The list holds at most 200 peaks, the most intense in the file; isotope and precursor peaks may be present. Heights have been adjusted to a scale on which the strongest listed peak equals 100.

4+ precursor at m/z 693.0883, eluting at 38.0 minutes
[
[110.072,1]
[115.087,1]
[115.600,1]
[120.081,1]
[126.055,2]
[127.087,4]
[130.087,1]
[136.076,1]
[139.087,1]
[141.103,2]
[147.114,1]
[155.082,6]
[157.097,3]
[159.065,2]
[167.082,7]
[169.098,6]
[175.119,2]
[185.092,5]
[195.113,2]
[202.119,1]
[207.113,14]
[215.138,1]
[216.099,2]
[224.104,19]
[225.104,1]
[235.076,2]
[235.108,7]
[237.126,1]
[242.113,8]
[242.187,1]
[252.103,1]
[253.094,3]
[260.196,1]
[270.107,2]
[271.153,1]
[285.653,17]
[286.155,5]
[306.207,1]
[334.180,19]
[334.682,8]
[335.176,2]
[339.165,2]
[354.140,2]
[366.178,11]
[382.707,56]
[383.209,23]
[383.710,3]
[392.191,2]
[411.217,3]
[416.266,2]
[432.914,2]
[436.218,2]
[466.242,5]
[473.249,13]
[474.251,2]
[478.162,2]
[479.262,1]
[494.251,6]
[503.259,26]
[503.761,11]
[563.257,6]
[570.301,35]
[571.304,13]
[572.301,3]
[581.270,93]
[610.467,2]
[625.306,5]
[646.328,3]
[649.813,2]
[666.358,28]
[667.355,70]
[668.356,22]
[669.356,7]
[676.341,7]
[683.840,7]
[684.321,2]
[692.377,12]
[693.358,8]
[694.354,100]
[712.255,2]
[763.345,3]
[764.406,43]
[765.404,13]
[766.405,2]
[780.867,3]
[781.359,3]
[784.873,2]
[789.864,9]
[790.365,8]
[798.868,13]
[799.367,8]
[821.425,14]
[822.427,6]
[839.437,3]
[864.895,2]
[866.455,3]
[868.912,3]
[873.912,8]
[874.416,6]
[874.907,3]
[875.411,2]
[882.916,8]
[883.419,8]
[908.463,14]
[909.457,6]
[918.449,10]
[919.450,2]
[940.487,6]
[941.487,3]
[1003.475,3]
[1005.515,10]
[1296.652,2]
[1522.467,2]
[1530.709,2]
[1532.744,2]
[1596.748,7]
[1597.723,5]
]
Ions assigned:
Imm-F: 120.081
int GP-CO: 127.087
int AP-CO: 141.103
int GP: 155.082
int PS-CO: 157.097
int PS-H2O: 167.082
int AP: 169.098
y1: 175.119
int PS: 185.092
int PP: 195.113
a2: 207.113
int LT: 215.138
int PSG-H2O: 224.104
int SM[Oxidation]: 235.076
b2: 235.108
y5++: 237.126
int PSG: 242.113
y6++: 285.653
y6++ 13C: 286.155
y7++: 334.180
y7++ 13C: 334.682
int PSGP: 339.165
y8++: 382.707
y8++ 13C: 383.209
y8++ 13C2: 383.710
y9++: 411.217
int PSGPP: 436.218
y5: 473.249
y5 13C: 474.251
int SM[Oxidation]QD: 478.162
y11-H2O++: 494.251
y11++: 503.259
y11++ 13C: 503.761
y6: 570.301
y6 13C: 571.304
y7: 667.355
y7 13C: 668.356
y7 13C2: 669.356
b6: 712.255
b14++: 763.345
y8: 764.406
y8 13C: 765.404
y8 13C2: 766.405
b15-H2O++: 789.864
b15-H2O++ 13C: 790.365
b15++: 798.868
b15++ 13C: 799.367
y9: 821.425
y9 13C: 822.427
b17-H2O++: 873.912
b17-H2O++ 13C: 874.416
b17++: 882.916
b17++ 13C: 883.419
y10: 908.463
b20++: 1003.475
y11: 1005.515
b15-CH4SO: 1532.744
b15: 1596.748
Sequence: SFSM[Oxidation]QDLTTIRGDGAPAPSGPPPPGSGR [0.90]
Elemental formula: C117H185N35O41S
Theoretical neutral mass: 2768.3188 Da
Mass error: +1.9 ppm
Bond coverage: 12 of 27
Protein match: Receptor expression-enhancing protein 1 (REEP1, Q9H902)
Protein's organism: Homo sapiens
Residues the ladder does not order: S1-F2, S3-D6, L7-G14, P16-A17, P24-G27

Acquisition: The biological material was derived from Homo sapiens. Protease used: trypsin. The data were collected using HCD fragmentation.